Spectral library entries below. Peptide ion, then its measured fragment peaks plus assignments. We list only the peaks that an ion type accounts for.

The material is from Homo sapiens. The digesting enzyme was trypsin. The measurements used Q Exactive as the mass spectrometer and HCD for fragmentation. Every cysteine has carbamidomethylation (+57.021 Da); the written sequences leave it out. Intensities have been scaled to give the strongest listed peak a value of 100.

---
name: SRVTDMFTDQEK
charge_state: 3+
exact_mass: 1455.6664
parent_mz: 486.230
mz: [101.071, 102.055, 104.053, 120.081, 129.102, 130.086, 147.112, 173.128, 199.071, 201.123, 217.082, 221.128, 227.113, 231.113, 240.098, 244.092, 244.140, 249.123, 258.108, 258.144, 276.155, 280.145, 310.647, 343.208, 345.140, 375.177, 384.182, 386.202, 387.186, 404.213, 440.697, 444.256, 474.181, 492.205, 502.213, 519.240, 541.271, 559.282, 602.276, 620.287, 662.330, 690.322, 749.344, 767.354, 809.395, 837.389]
intensity: [4.4, 2.3, 20.0, 80.4, 8.9, 3.9, 5.6, 2.2, 1.3, 1.8, 4.5, 2.9, 5.2, 1.8, 1.4, 3.4, 3.6, 2.8, 3.7, 5.9, 6.2, 1.1, 2.7, 1.8, 4.4, 1.5, 1.8, 6.6, 10.3, 7.6, 1.1, 3.4, 3.2, 1.1, 1.5, 19.0, 1.9, 100.0, 1.9, 50.7, 4.8, 47.9, 10.7, 20.2, 4.8, 5.9]
ion: ["imm Q", "imm E", "imm M", "imm F", "y1-H2O", "y1-NH3", "y1", "internal VT-CO", "internal TD-H2O", "internal VT", "internal TD", "internal FT-CO", "b2-NH3", "internal FT-H2O", "internal QE-H2O", "internal DQ", "b2", "internal FT", "internal QE", "y2-H2O", "y2", "b5 2+", "y5 2+", "b3", "internal TDQ", "y6-H2O 2+", "y6 2+", "y3-H2O", "y3-NH3", "y3", "y7-H2O 2+", "b4", "internal TDQE", "internal FTDQ", "y4-NH3", "y4", "b5-H2O", "b5", "y5-H2O", "y5", "a6", "b6", "y6-H2O", "y6", "a7", "b7"]
Certainty: 0.99

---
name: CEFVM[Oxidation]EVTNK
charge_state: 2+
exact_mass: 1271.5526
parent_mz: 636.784
mz: [102.055, 120.081, 129.102, 130.086, 133.043, 147.113, 244.129, 261.155, 262.085, 272.070, 290.080, 315.165, 345.176, 362.203, 376.153, 394.179, 409.153, 437.148, 443.259, 461.270, 523.222, 536.216, 590.314, 673.350, 737.347, 772.418, 812.293, 836.416, 919.486, 983.483, 1048.526, 1112.527]
intensity: [3.2, 13.7, 100.0, 7.8, 18.0, 12.8, 3.6, 15.8, 41.8, 5.1, 51.7, 4.2, 3.4, 25.7, 10.0, 3.7, 3.4, 36.1, 2.6, 11.0, 6.7, 3.4, 10.7, 20.1, 31.3, 14.9, 2.9, 21.5, 28.4, 33.0, 4.5, 4.1]
ion: ["imm E", "imm F", "y1-H2O", "y1-NH3", "a1", "y1", "y2-NH3", "y2", "a2", "b2-H2O", "b2", "internal VTN", "y3-NH3", "y3", "internal VM[Oxidation]E", "internal FVM[Oxidation]", "a3", "b3", "y4-H2O", "y4", "internal EFVM[Oxidation]", "b4", "y5", "y6-CH4SO", "y6", "y7-CH4SO", "b6", "y7", "y8-CH4SO", "y8", "y9-CH4SO", "y9"]
Certainty: 0.99